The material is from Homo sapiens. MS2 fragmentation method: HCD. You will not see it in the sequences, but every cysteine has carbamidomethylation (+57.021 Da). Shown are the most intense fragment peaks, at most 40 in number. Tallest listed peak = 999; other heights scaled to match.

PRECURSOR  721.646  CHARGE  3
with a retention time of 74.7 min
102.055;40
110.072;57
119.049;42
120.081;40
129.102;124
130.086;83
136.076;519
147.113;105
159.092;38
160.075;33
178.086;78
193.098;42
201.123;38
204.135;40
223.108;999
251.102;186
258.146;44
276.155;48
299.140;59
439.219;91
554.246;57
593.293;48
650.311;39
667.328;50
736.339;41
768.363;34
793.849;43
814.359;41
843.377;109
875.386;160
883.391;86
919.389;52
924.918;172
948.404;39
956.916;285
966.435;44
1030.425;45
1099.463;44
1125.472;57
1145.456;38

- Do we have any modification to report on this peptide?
  Yes - oxidation on M12.

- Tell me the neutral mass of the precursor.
  Computed: 2161.916 Da. Method: (m/z − 1.00728) × 3.

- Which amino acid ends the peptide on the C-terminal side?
  Lysine [K].

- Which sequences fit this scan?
  SYYYDRAVDTDM(ox)IDYEK (very high)

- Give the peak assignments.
  a2 at 223.108, Y immonium at 136.076, y15^2 at 956.916, b2 at 251.102, y15-CH4SO^2 at 924.918, y14^2 at 875.386, y1-H2O at 129.102, y1 at 147.113, y3 at 439.219, y1-NH3 at 130.086, y4 at 554.246, b7 at 919.389, y5 at 667.328, y2 at 276.155, y8 at 1030.425, y2-H2O at 258.146, y8-CH4SO at 966.435, y13^2 at 793.849, y12^2 at 736.339, y6 at 814.359, E immonium at 102.055, y15-NH3^2 at 948.404, y5-NH3 at 650.311, y9 at 1145.456

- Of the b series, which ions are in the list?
  b2 and b7.

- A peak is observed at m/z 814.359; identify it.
  Peak m/z 814.359 -> y6: the last 6 residues (MIDYEK), charge 1+.

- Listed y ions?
  y1, y2, y3, y4, y5, y6, y8, y9, y12, y13, y14 and y15.

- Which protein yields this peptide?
  Nucleoside diphosphate phosphatase ENTPD5 (ENTPD5, O75356), residues 330 to 346.